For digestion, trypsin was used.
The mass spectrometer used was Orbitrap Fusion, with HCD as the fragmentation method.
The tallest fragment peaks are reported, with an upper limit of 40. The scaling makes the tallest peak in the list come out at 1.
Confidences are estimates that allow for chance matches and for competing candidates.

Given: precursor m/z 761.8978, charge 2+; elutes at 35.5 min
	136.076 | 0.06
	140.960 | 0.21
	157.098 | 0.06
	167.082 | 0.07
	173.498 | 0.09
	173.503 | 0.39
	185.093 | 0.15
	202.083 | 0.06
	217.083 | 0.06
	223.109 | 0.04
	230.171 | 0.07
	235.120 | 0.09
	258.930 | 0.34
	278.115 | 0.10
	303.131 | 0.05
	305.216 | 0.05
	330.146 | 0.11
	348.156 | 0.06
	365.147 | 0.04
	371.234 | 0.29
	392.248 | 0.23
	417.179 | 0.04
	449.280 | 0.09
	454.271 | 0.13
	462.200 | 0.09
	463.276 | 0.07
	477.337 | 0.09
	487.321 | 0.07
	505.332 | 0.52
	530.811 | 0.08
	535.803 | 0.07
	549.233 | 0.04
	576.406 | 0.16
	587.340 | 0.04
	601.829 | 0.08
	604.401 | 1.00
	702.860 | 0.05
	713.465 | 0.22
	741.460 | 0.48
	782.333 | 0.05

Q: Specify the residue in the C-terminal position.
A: Threonine [T].

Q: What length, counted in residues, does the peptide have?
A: Its length is 11 residues.

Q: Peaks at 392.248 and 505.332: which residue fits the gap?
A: The peaks are 113.084 apart, matching leucine or isoleucine (L/I) with residue mass 113.084.

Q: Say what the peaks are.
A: 604.40 [b3+] | 505.33 [b2+] | 741.46 [b4+] | 392.25 [b1+] | 713.47 [a4+] | 576.41 [a3+] | 185.09 [int. PS] | 454.27 [b6-H2O++] | 330.15 [int. PSY-H2O] | 278.12 [int. YN] | 235.12 [int. HP] | 477.34 [a2+] | 462.20 [int. PSYN] | 601.83 [b8++] | 535.80 [b7-H2O++] | 167.08 [int. PS-H2O] | 463.28 [b6++] | 487.32 [b2-H2O+] | 348.16 [int. PSY] | 136.08 [immonium Y] | 217.08 [y2-NH3+] | 202.08 [int. NS] | 157.10 [int. PS-CO] | 782.33 [y7+] | 303.13 [y3-H2O+] | 305.22 [cleaved tag] | 549.23 [int. PSYNS] | 365.15 [int. SYN] | 417.18 [y4-H2O+]

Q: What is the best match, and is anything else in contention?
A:
* (tmtpro)-SIVHPSYNSNT - firm

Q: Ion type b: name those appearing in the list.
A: b1, b2, b3, b4, b6 and b8.